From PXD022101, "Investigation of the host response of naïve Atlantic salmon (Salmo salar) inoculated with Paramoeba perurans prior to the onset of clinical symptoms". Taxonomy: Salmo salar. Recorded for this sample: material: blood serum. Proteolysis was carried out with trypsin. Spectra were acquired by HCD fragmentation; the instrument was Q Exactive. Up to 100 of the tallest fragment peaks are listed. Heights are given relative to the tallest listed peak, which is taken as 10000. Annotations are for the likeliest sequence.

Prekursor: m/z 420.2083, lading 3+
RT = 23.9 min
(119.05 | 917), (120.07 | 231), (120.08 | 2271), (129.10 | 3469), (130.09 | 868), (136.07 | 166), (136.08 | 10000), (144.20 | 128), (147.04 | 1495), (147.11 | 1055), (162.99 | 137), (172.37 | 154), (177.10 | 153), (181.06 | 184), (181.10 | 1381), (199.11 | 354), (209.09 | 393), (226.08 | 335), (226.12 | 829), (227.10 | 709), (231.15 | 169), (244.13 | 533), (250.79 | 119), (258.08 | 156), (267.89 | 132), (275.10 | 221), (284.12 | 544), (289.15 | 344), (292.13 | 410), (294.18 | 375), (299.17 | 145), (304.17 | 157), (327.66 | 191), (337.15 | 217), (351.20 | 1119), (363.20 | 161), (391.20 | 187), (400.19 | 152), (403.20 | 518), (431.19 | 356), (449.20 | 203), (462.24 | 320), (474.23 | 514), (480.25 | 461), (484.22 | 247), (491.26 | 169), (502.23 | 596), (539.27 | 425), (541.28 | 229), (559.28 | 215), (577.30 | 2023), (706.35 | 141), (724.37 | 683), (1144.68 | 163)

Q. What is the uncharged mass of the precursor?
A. Result 1257.603 Da; calc: (m/z − 1.00728) × 3.

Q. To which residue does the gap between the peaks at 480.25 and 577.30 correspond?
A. gap=97.05; residue=proline (P); residue mass=97.05

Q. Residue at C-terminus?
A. Lysine, i.e. K.

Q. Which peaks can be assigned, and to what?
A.
ion	m/z
y1 +K	147.11
y2 +F	294.18
y3 +G	351.20
y4 +E	480.25
y5 +P	577.30
y5++	289.15
y6 +F	724.37
b2 +YQ	292.13
y1-H2O	129.10
y1-NH3	130.09
y4-H2O	462.24
y5-H2O	559.28
y9-H2O++	539.27
b2-NH3	275.10
internal PE-CO	199.11
internal PE-H2O	209.09
internal PE	227.10
internal DK	244.13
internal PEG	284.12
internal DKF	391.20
internal FPEG	431.19
imm. F	120.08
imm. Y	136.08

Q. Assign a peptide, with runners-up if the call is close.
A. YQDKFPEGFK, secure

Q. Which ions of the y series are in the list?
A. y1, y2, y3, y4, y5 and y6.

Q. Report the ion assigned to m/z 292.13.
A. m/z 292.13 is identified as b2, representing the first 2 residues (YQ), charge 1+.

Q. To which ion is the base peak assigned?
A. The annotation at m/z 136.08 is imm. Y, which stands for the immonium ion of tyrosine.

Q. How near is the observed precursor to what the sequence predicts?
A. The error is +0.1 ppm, given a calculated m/z of 420.2083.